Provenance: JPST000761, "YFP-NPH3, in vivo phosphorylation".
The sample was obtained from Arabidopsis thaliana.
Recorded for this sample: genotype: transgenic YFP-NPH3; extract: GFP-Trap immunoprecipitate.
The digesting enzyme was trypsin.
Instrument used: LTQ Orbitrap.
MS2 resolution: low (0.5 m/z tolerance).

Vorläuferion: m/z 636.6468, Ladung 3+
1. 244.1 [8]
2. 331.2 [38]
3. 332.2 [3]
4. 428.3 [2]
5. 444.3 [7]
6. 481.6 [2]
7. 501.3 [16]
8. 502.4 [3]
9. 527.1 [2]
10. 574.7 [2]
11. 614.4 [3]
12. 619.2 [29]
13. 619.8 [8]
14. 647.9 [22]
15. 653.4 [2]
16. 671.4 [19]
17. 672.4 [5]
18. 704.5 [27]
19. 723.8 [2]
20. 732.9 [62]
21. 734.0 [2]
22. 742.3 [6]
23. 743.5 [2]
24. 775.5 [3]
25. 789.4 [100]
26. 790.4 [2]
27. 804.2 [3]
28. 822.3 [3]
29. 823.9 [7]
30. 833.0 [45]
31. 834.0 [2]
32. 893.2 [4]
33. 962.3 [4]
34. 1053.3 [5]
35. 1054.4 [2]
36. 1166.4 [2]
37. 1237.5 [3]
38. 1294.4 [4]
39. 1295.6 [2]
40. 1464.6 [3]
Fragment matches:
m/z 244.1: y2
m/z 331.2: y3
m/z 444.3: y4
m/z 501.3: y5
m/z 614.4: y6
m/z 671.4: y7
m/z 742.3: y8
m/z 822.3: b8
m/z 893.2: b9
m/z 1053.3: b10
m/z 1166.4: b11
m/z 1237.5: b12
m/z 1294.4: b13
m/z 647.9: b13²⁺
m/z 704.5: b14²⁺
m/z 1464.6: b15
m/z 732.9: b15²⁺
m/z 789.4: b16²⁺
m/z 833.0: b17²⁺
m/z 804.2: b8-H2O
m/z 823.9: b17-H2O²⁺
m/z 619.2: b12²⁺ or b6-NH3
m/z 502.4: y5 M+1
m/z 672.4: y7 M+1
m/z 743.5: y8 M+1
m/z 1054.4: b10 M+1
m/z 1295.6: b13 M+1
Best match: TN(-17.03)GHQDSVAC(+57.02)LAGLGISPK
Confidence: 0.55
Also possible: TNGHQ(-17.03)DSVAC(+57.02)LAGLGISPK (0.10); something unlisted (0.35)